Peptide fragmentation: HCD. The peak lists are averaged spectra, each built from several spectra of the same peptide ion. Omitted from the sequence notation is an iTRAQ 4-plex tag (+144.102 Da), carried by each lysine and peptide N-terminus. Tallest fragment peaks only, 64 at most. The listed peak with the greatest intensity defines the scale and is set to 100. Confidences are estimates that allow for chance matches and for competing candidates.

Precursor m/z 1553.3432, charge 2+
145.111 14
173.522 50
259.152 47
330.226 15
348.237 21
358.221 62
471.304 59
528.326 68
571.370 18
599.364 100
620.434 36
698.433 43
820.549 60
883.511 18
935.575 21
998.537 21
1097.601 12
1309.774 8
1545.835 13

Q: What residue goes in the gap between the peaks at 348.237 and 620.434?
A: The interval measures 272.197 and matches lysine (K) with an iTRAQ 4-plex tag, residue mass 272.197.

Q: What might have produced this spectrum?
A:
* NVLGAVNADVEDEVLNNFIDSLKGK (99%)

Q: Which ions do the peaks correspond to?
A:
348.237	y2 +GK
620.434	y3 +K
820.549	y5 +SL
935.575	y6 +D
1309.774	y9 +NFI
259.152	b1 +N
358.221	b2 +V
471.304	b3 +L
528.326	b4 +G
599.364	b5 +A
698.433	b6 +V
883.511	b8 +NA
998.537	b9 +D
1097.601	b10 +V
330.226	a2
571.370	a5
145.111	tag ion

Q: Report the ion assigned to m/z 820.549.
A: m/z: 820.549 | Ion: y5 | Description: the last 5 residues (SLKGK), charge 1+

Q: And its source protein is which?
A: Large ribosomal subunit protein P2 (MAL3P3.19, O00806), residues 27 to 51.